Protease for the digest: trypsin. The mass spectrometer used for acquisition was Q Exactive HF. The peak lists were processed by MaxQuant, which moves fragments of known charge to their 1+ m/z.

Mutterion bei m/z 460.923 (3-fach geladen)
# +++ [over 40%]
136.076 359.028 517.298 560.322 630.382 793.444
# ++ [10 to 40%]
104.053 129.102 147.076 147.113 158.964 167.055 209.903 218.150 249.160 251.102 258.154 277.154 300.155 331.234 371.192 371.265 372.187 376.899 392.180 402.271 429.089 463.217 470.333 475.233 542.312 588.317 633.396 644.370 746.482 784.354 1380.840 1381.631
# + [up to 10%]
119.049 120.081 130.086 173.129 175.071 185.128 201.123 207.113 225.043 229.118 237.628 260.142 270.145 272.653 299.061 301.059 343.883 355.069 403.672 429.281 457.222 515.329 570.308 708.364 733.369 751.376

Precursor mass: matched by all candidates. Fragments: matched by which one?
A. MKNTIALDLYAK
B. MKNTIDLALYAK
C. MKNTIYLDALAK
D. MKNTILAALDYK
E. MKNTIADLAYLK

C, peptide MKNTIYLDALAK. Counting the matched b and y ions gives 6 for A, 6 for B, 11 for C, 5 for D and 5 for E.

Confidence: 0.99
Matched peaks:
M immonium: 104.053
y1-H2O: 129.102
y1-NH3: 130.086
Y immonium: 136.076
y1: 147.113
internal-AL: 185.128
y2-NH3: 201.123
y2: 218.150
b4-H2O 2+: 229.118
internal-IY-CO: 249.160
b2: 260.142
internal-IY: 277.154
internal-LDA: 300.155
y3: 331.234
internal-DALA: 371.192
internal-YLD: 392.180
y4: 402.271
b4-H2O: 457.222
internal-YLDA: 463.217
b4: 475.233
y5: 517.298
a5: 560.322
b5-H2O: 570.308
b5: 588.317
y6: 630.382
b6-H2O: 733.369
b6: 751.376
y7: 793.444